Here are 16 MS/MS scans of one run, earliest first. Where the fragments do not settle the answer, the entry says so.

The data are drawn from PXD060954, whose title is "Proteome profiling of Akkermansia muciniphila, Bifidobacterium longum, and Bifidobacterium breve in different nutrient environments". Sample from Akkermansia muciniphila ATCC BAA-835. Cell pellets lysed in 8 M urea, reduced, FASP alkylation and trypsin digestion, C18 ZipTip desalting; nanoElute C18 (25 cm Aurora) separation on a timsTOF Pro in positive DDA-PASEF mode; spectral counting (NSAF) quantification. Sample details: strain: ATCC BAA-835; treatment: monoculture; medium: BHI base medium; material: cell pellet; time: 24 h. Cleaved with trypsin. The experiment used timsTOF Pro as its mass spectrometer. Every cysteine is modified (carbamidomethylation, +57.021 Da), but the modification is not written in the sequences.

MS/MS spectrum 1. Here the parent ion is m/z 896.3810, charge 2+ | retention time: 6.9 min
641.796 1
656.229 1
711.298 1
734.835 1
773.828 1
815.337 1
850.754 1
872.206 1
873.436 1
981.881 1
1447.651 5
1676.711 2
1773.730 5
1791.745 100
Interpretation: N[Deamidated]NDSHSAATPSHSISHE, probability 0.30; NN[Deamidated]DSHSAATPSHSISHE, probability 0.25
Positional isomers that this scan does not fully resolve.
Peaks accounted for (first sequence):
b6 656.23
y14 1447.65
y16 1676.71
p 1791.75

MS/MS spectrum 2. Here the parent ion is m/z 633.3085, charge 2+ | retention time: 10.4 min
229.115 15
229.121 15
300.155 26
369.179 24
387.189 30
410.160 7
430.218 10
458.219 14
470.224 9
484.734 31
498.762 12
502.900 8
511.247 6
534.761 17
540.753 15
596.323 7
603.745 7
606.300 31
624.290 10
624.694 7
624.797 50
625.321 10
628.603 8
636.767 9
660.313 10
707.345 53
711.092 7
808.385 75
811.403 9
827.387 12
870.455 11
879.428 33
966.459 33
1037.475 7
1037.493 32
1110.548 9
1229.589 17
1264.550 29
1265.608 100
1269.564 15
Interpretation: LDASATTNW[Dioxidation]VR, probability 0.85
Precursor mass error: -1.8 ppm
Peaks accounted for:
b2 229.12
b3 300.16
b4-H2O 369.18
b4 387.19
b5 458.22
y4 606.30
p-NH3(2+) 624.80
b7 660.31
y5 707.35
y6 808.39
y7 879.43
y8 966.46
y9 1037.49
p 1265.61

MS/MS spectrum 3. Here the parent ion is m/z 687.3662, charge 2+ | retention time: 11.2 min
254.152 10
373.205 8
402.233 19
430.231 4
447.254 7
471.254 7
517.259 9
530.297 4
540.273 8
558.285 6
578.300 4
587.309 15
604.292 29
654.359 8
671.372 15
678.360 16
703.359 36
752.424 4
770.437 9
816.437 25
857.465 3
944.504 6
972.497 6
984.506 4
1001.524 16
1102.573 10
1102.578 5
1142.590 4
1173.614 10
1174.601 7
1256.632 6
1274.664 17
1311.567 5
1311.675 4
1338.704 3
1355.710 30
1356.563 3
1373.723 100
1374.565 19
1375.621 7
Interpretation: VTATGQIVSDPASK, probability 0.99
Precursor mass error: -1.4 ppm
Peaks accounted for:
b3-H2O 254.15
b4 373.21
y4 402.23
b5 430.23
y5 517.26
b6-H2O 540.27
b6 558.29
y12-H2O(2+) 578.30
y12(2+) 587.31
y6 604.29
b7 671.37
p-H2O(2+) 678.36
y7 703.36
b8-H2O 752.42
b8 770.44
y8 816.44
b9 857.47
y9 944.50
b10 972.50
y10-NH3 984.51
y10 1001.52
y11 1102.57
y12 1173.61
y13-H2O 1256.63
y13 1274.66
p 1373.72

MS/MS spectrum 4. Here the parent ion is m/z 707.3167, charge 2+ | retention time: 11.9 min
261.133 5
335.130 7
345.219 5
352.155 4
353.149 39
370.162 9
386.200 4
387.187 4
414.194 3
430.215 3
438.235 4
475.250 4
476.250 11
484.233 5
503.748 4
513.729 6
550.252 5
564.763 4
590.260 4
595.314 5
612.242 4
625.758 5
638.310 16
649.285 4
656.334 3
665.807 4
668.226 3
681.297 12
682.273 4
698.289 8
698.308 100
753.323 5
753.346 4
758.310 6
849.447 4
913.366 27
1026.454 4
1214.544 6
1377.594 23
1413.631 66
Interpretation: QASTICDYAQEK, probability 0.99
Precursor mass error: -3.8 ppm
Peaks accounted for:
y3-H2O 386.20
y3-NH3 387.19
y4 475.25
b5-NH3 484.23
y8(2+) 513.73
y5 638.31
p-H2O(2+) 698.31
y6 753.35
b7-H2O 758.31
y7 913.37
y8 1026.45
y10 1214.54
p 1413.63

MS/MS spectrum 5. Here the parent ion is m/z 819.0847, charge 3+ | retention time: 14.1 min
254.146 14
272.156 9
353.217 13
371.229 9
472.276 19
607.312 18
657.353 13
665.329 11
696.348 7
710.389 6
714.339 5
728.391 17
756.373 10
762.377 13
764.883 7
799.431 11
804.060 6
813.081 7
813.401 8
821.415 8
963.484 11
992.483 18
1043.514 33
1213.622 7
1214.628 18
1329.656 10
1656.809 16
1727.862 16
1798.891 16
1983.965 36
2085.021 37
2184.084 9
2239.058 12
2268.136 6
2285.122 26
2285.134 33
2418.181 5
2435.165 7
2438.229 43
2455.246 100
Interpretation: AVTVTGQAAQTVDPATPPTGQAYT[Dehydrated]K, probability 0.15; AVTVTGQAAQTVDPATPPT[Dehydrated]GQAYTK, probability 0.15; AVTVTGQAAQTVDPAT[Dehydrated]PPTGQAYTK, probability 0.10
Positional isomers that this scan does not fully resolve.
Peaks accounted for (first sequence):
b3-H2O 254.15
b3 272.16
b4-H2O 353.22
b4 371.23
b5 472.28
y12(2+) 607.31
b7 657.35
b8-H2O 710.39
b8 728.39
y15-NH3(2+) 756.37
y23(3+) 762.38
y15(2+) 764.88
b9 799.43
p-H2O(3+) 813.08
p-NH3(3+) 813.40
y20(2+) 992.48
y12 1213.62
y16 1656.81
y17 1727.86
y18 1798.89
y20 1983.97
y21 2085.02
y22 2184.08
y23-NH3 2268.14
y23 2285.13
p 2455.25

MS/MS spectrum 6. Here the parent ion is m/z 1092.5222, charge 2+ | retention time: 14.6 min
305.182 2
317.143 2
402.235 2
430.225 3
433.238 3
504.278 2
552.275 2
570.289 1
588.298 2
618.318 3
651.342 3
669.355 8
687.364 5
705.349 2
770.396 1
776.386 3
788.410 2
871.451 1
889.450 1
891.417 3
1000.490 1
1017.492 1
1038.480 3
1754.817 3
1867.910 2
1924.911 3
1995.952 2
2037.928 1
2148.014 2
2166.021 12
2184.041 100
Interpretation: STAGIGTVTTEQFDASNAQTGK, probability 0.99
Precursor mass error: -2.0 ppm
Peaks accounted for:
y3 305.18
b4 317.14
a5 402.24
b5 430.23
y4 433.24
y5 504.28
b7-H2O 570.29
b7 588.30
y6 618.32
b8-H2O 669.36
b8 687.36
y7 705.35
b9-H2O 770.40
y8 776.39
b9 788.41
b10-H2O 871.45
b10 889.45
y9 891.42
b11-H2O 1000.49
y10 1038.48
y17 1754.82
y18 1867.91
y19 1924.91
y20 1995.95
b21 2037.93
p 2184.04

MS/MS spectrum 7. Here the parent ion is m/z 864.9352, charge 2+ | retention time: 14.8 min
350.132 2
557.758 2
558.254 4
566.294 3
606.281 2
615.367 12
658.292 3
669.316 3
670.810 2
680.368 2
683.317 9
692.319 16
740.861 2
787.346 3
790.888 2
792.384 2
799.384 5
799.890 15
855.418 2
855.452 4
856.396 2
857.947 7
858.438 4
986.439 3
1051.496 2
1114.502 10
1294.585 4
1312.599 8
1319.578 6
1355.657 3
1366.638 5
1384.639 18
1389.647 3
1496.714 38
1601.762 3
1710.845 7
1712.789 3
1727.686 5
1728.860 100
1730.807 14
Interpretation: AGASHPHEAQQPTAITL, probability 0.99
Precursor mass error: -1.9 ppm
Peaks accounted for:
b11(2+) 557.76
b12(2+) 606.28
y6 615.37
b14-H2O(2+) 683.32
b14(2+) 692.32
b8 787.35
y15-NH3(2+) 792.38
b16(2+) 799.38
b10 986.44
b11 1114.50
b13-H2O 1294.59
b13 1312.60
b15 1496.71
p 1728.86

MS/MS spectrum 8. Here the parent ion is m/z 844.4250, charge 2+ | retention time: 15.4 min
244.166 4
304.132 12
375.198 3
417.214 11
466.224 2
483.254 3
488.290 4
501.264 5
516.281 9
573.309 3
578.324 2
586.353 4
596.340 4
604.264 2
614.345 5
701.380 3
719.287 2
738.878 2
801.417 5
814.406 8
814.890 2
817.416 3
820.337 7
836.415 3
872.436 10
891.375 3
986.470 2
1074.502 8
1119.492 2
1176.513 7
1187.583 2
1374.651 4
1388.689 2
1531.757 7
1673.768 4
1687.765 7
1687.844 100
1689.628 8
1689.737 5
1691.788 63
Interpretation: GVGSSLLSDGPGSSSGVPK, probability 0.90
Precursor mass error: -4.1 ppm
Peaks accounted for:
y2 244.17
b6-H2O 483.25
b6 501.26
a7 586.35
b7-H2O 596.34
b7 614.35
b8 701.38
y10 872.44
y12 1074.50
y13 1187.58
y17 1531.76
p 1687.84

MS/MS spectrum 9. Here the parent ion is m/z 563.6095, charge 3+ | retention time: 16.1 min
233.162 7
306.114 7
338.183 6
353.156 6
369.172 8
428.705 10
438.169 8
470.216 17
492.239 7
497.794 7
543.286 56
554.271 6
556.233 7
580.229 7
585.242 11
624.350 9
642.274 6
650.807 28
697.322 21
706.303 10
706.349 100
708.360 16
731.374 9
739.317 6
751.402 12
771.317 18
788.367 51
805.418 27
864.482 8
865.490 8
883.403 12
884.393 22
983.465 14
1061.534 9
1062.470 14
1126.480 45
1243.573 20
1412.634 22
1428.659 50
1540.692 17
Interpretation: IFQGHDWVYGT[Dehydrated]EVR, probability 0.35; LFQGHDWVYGT[Dehydrated]EVR, probability 0.35; IFQGHDWVYGTE[Dehydrated]VR, probability 0.15
Peaks accounted for (first sequence):
a2 233.16
internal-GT[Dehydrated]EV 369.17
internal-QGHD 438.17
b8(2+) 492.24
y5 543.29
y11(2+) 650.81
y6 706.35
y13(2+) 788.37
y7 805.42
b7 884.39
b8 983.47
y10 1243.57
y12 1428.66

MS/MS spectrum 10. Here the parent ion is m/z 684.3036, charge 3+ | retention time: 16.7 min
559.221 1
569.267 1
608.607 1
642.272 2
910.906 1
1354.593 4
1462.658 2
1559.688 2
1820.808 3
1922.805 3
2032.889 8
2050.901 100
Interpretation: TEDKDGYNAIQVAFDAQK with a calcium ion in place of two protons (+37.947 Da) (unlocalised), probability 0.40
Peaks accounted for:
y15(3+) 569.27
y16(2+) 910.91
y13 1462.66
y14-H2O 1559.69
y16 1820.81
p 2050.90

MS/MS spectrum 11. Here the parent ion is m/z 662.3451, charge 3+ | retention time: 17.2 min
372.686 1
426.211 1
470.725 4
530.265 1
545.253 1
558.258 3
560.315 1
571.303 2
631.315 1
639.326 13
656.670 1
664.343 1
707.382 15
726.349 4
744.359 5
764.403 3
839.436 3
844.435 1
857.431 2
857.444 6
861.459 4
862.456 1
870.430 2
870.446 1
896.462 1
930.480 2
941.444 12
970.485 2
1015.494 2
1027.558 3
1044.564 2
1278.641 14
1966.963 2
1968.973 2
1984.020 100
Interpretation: RGETNVSLLGN[Ammonia-loss]PGFAQSVR, probability 0.75
Peaks accounted for:
b7(2+) 372.69
b4-H2O 426.21
a5 530.27
b5 558.26
y5 560.32
b13-NH3(2+) 631.32
b6-H2O 639.33
p-NH3(3+) 656.67
y6 707.38
b7-H2O 726.35
b7 744.36
y7 764.40
b8-H2O 839.44
y8-NH3 844.44
b8 857.44
y8 861.46
y8 isotope 862.46
y9-NH3 941.44
y10 1015.49
b10 1027.56
b13 1278.64

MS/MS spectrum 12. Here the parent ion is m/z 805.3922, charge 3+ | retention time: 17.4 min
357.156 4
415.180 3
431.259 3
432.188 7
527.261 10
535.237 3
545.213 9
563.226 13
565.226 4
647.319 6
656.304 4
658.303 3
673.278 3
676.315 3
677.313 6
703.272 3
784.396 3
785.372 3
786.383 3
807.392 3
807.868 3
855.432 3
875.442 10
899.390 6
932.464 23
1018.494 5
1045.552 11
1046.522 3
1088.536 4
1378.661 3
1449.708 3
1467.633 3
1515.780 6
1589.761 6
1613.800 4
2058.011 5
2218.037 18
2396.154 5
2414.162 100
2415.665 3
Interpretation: PVCGLEQDPSLSLYAHTDGNLK, probability 0.90
Precursor mass error: -1.5 ppm
Peaks accounted for:
b3 357.16
y4 431.26
b5 527.26
b6 656.30
y7 784.40
y15-NH3(2+) 807.39
y8 855.43
b8 899.39
y9 1018.49
b13-H2O 1378.66
y14 1515.78
y15-NH3 1613.80
y19 2058.01
y20 2218.04
p 2414.16

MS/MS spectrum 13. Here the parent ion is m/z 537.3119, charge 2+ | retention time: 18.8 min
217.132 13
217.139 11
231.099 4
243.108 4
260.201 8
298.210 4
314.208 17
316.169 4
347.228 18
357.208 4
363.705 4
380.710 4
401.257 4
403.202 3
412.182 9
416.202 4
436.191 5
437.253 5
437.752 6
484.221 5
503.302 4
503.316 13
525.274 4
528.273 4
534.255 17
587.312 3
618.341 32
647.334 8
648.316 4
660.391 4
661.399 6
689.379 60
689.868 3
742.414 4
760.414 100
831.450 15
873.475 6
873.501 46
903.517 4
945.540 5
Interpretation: SLLAADGVSLK, probability 0.99
Precursor mass error: -3.3 ppm
Peaks accounted for:
internal-LLA 298.21
b3 314.21
y3 347.23
y8(2+) 380.71
y9(2+) 437.25
y5 503.32
y6 618.34
y7 689.38
y8-H2O 742.41
y8 760.41
y9 873.50

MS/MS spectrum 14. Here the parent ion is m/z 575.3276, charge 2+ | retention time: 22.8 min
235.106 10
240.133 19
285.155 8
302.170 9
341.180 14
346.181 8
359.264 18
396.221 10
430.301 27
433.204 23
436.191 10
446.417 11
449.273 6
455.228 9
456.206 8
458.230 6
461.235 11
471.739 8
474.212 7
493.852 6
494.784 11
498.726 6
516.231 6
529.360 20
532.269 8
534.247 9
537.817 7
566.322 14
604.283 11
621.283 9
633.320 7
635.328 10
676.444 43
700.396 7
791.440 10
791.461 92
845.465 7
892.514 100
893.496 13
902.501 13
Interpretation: GSLTDFVAVLK, probability 0.99
Precursor mass error: -3.0 ppm
Peaks accounted for:
b3-H2O 240.13
internal-SLT 302.17
b4-H2O 341.18
y3 359.26
y4 430.30
internal-DFVA 433.20
b5-H2O 456.21
b5 474.21
y9-NH3(2+) 494.78
y10-H2O(2+) 537.82
p-H2O(2+) 566.32
b6 621.28
y6 676.44
y7 791.46
y8 892.51

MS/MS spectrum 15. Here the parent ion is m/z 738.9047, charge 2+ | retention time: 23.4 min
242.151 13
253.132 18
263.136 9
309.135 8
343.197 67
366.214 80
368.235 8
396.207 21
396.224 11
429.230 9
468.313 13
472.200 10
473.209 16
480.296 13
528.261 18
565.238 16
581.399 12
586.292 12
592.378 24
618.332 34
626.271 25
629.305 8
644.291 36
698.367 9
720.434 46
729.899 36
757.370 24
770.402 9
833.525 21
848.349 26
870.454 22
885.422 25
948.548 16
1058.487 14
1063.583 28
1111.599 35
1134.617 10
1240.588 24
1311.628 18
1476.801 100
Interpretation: AGLTADDIQLIIPH, probability 0.99
Precursor mass error: -2.4 ppm
Peaks accounted for:
b3 242.15
y2 253.13
b4 343.20
y3 366.21
b5-H2O 396.22
y5 592.38
y11(2+) 618.33
b7-H2O 626.27
b7 644.29
y6 720.43
p-H2O(2+) 729.90
b8 757.37
y7 833.53
b9 885.42
y8 948.55
y9 1063.58
b11 1111.60
y10 1134.62
p 1476.80

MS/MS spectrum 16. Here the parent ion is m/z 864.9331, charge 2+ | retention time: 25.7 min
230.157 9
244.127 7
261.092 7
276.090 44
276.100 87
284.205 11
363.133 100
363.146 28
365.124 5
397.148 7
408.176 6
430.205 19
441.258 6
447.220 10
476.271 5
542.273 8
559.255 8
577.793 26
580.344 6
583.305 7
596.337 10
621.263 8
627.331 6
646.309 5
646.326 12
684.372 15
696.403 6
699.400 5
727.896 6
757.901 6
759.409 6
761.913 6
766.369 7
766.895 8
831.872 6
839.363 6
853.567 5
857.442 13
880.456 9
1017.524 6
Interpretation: CLGVEPSNLIAVISPC, probability 0.90
Precursor mass error: -4.0 ppm
Peaks accounted for:
y2 276.10
y3 363.13
b4 430.21
b5 559.26
internal-PSNLIA 596.34
y6 646.33
y7 759.41
b8-H2O 839.36